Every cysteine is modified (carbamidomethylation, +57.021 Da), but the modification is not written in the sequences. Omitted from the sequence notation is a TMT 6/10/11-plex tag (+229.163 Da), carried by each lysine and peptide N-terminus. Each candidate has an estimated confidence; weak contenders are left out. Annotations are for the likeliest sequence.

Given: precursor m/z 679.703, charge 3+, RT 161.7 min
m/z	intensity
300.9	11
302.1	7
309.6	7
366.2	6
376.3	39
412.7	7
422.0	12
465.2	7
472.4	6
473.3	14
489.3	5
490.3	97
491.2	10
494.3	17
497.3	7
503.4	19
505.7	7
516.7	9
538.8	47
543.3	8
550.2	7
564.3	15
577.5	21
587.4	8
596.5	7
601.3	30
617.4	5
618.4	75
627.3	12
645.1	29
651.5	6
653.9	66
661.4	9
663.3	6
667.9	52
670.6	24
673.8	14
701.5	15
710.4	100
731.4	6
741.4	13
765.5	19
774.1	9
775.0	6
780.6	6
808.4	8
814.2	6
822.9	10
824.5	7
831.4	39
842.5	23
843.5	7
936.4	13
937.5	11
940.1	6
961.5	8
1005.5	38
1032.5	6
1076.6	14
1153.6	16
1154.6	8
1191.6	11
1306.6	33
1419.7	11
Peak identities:
- 710.4: b11++
- 490.3: y2
- 618.4: y3
- 653.9: b10++
- 538.8: b8++
- 831.4: b13++
- 376.3: y1
- 1005.5: b7
- 1306.6: b10
- 601.3: y3-NH3
- 645.1: b10-H2O++
- 842.5: b6
- 503.4: b7++
- 765.5: b12-H2O++
- 494.3: b7-H2O++
- 701.5: b11-H2O++
- 1076.6: b8
- 473.3: y2-NH3
- 673.8: prec-H2O+++
- 741.4: b5
- 422.0: b6++
- 627.3: b4
- 1419.7: b11
- 1191.6: b9
- 491.2: y2 13C
- 516.7: y7++
- 587.4: b9-H2O++
- 961.5: y6
- 497.3: b3-NH3
- 596.5: b9++
- 824.5: b6-H2O
- 843.5: b6 13C
- 366.2: y4++
- 731.4: y4
- 1032.5: y7
Proposed peptide: LGNINTYADDLQNK
Probability correct: 99%
Runners-up: none close
Calculated monoisotopic mass: 2036.0944 Da
Matched intensity: 74%
Cleavages seen: 10 of 13
Species: Rattus norvegicus
Order taken from the database: L1-I4

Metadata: Organism(s): Rattus norvegicus. Sample details: strain: Han Wistar (RjHan:WI); time: 12 weeks on diet; diet: CDAA and CSAA animals mixed in one TMT plex. Digestion enzyme: trypsin. The instrument in this experiment was Orbitrap Fusion Lumos; ions were fragmented by CID. Expect fragment mass errors of up to 0.5 m/z.